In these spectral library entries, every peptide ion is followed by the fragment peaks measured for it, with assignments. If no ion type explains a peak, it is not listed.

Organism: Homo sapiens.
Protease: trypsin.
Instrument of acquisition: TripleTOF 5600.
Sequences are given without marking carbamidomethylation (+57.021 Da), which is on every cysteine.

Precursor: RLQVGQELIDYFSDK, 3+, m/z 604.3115
86.10 ... 63 <imm. L/I>
120.08 ... 23 <imm. F>
136.08 ... 38 <imm. Y>
147.11 ... 22 <y1>
229.12 ... 18 <int(ID)>
349.18 ... 24 <y3>
398.25 ... 45 <b3>
406.22 ... 20 <b7^2>
496.24 ... 40 <y4>
497.32 ... 58 <b4>
554.33 ... 29 <b5>
659.30 ... 68 <y5>
682.40 ... 82 <b6>
774.32 ... 100 <y6>
811.45 ... 53 <b7>
887.42 ... 89 <y7>
907.49 ... 29 <b8-17>
924.53 ... 73 <b8>
1129.53 ... 29 <y9>
Conf.: very strong, 99%

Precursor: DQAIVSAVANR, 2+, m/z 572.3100
86.10 ... 15 <imm. L/I>
216.10 ... 11 <a2>
244.09 ... 53 <b2>
297.12 ... 7 <b3-18>
298.11 ... 9 <b3-17>
315.13 ... 49 <b3>
400.22 ... 10 <a4>
428.21 ... 20 <b4>
530.30 ... 17 <y5>
617.34 ... 55 <y6>
698.39 ... 13 <y7-18>
716.41 ... 100 <y7>
829.49 ... 55 <y8>
883.50 ... 12 <y9-17>
900.52 ... 53 <y9>
Conf.: very strong, 99%

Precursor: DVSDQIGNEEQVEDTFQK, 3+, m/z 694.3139
101.07 ... 32 <imm. Q>
102.05 ... 16 <imm. E>
147.11 ... 13 <y1>
187.10 ... 75 <a2>
215.10 ... 27 <b2>
244.10 ... 24 <int(DQ)>
258.15 ... 16 <y2-17>
275.17 ... 13 <y2>
399.15 ... 14 <b4-18>
414.20 ... 13 <int(DQIG)>
417.16 ... 14 <b4>
422.24 ... 22 <y3>
523.28 ... 52 <y4>
620.31 ... 13 <y5-18>
638.32 ... 24 <y5>
658.31 ... 45 <b6>
767.37 ... 54 <y6>
866.43 ... 100 <y7>
958.42 ... 36 <b9>
976.46 ... 13 <y8-18>
977.44 ... 29 <y8-17>
994.49 ... 54 <y8>
1123.55 ... 28 <y9>
1252.60 ... 25 <y10>
1423.65 ... 16 <y12>
Conf.: very strong, 99%